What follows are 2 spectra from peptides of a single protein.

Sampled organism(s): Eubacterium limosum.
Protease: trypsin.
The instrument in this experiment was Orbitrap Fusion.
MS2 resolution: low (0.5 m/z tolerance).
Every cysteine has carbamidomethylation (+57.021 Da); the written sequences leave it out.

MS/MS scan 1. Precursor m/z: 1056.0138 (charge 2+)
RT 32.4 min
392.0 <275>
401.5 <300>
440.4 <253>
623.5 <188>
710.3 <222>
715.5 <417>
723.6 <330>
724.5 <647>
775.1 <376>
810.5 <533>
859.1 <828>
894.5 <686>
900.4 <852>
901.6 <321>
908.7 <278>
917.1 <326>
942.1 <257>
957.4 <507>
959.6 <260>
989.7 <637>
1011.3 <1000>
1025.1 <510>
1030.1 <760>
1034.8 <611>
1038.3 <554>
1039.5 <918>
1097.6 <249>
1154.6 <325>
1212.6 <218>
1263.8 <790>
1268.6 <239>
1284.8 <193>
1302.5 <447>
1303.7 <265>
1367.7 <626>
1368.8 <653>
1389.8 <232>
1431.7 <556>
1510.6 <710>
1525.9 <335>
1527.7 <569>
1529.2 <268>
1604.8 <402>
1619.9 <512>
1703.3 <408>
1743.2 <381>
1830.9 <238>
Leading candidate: KGLATLCVGGGMGVSTIVEM[Oxidation]D 98%
Fragment annotation: y3-H2O at 392.0, y6 at 723.6, y7 at 810.5, b9 at 900.4, b9 13C at 901.6, b10 at 957.4, b20 2+ at 989.7, y10 at 1097.6, y11 at 1154.6, y13 at 1268.6, b14-NH3 at 1284.8, y14 at 1367.7, y14 13C at 1368.8, y15 at 1527.7, b19 at 1830.9

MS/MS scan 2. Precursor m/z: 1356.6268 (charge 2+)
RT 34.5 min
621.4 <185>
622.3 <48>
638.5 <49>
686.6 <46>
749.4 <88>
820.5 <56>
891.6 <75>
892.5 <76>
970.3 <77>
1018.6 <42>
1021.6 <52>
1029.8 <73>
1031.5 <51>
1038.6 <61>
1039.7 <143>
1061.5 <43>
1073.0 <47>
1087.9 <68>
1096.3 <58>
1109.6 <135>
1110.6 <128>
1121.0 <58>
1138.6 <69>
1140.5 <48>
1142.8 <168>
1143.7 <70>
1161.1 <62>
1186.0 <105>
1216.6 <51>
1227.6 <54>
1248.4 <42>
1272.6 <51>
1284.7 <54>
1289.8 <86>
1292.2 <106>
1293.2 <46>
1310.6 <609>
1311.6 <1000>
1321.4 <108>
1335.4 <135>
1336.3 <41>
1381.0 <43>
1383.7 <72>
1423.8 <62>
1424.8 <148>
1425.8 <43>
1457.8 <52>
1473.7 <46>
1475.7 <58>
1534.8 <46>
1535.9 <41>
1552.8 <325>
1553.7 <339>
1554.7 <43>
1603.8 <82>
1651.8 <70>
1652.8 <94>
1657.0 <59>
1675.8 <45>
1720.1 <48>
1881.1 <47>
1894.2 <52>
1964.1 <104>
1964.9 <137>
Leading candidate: AGLTIDDM[Oxidation]DLVEANEAFAAQSCAVGK 99%
Fragment annotation: y6 at 621.4, y6 13C at 622.3, y7 at 749.4, y8 at 820.5, y9 at 891.6, y10-NH3 at 1021.6, y10 at 1038.6, b10 at 1061.5, y11 at 1109.6, b11-H2O at 1142.8, b11-H2O 13C at 1143.7, y22 2+ at 1186.0, b12 at 1289.8, y25 2+ at 1321.4, y14 at 1423.8, b14-NH3 at 1457.8, y15-H2O at 1534.8, y15 at 1552.8, y15 13C at 1553.7, b15 at 1603.8, y16 at 1651.8, b19 at 1964.1

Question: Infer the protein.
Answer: Acetyl-CoA acetyltransferase (B2M23_01195, A0AAC9QRC8).

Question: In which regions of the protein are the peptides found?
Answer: AGLTIDDMDLVEANEAFAAQSCAVGK (304-329), KGLATLCVGGGMGVSTIVEMD (373-393).

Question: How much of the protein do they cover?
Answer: The protein has 393 residues and they cover 47 of them (12%).